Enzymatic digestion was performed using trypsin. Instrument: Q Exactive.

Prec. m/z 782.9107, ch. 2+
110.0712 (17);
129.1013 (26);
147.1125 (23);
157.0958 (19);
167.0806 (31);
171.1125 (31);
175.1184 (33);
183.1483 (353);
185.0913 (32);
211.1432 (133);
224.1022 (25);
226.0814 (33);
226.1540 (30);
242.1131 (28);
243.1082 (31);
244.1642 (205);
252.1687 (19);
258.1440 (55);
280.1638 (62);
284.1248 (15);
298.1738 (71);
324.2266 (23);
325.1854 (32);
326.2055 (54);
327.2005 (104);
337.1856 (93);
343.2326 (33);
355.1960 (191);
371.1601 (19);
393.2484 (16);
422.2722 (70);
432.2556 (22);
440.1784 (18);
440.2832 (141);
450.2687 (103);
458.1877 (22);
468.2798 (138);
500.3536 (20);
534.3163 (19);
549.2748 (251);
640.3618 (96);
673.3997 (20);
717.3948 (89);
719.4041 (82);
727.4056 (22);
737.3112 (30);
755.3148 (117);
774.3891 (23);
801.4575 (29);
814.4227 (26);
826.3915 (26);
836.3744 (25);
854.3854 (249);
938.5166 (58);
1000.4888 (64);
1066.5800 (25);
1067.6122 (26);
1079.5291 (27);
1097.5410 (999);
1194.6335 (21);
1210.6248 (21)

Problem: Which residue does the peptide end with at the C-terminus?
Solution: Residue: lysine (K).

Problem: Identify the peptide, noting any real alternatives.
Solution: LGSPIPGESSPAEVPK 0.99

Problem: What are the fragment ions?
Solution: 129.1013 is y1-H2O | 147.1125 is y1 | 157.0958 is internal-SP-CO | 167.0806 is internal-SP-H2O | 171.1125 is b2 | 183.1483 is internal-PI-CO | 185.0913 is internal-SP | 211.1432 is internal-PI | 224.1022 is internal-GSP-H2O | 226.1540 is y2-H2O | 242.1131 is internal-GSP | 244.1642 is y2 | 258.1440 is b3 | 280.1638 is internal-SPI-H2O | 284.1248 is internal-PGE | 298.1738 is internal-SPI | 326.2055 is y3-NH3 | 327.2005 is a4 | 337.1856 is b4-H2O | 343.2326 is y3 | 355.1960 is b4 | 440.2832 is a5 | 450.2687 is b5-H2O | 458.1877 is internal-PGESS | 468.2798 is b5 | 549.2748 is y11^2+ | 640.3618 is y6 | 814.4227 is y8 | 1000.4888 is y10 | 1079.5291 is y11-H2O | 1097.5410 is y11 | 1210.6248 is y12

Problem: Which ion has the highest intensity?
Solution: The peak at m/z 1097.5410 is assigned to y11, which represents the last 11 residues (PGESSPAEVPK), charge 1+.

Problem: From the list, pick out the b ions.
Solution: b2, b3, b4 and b5.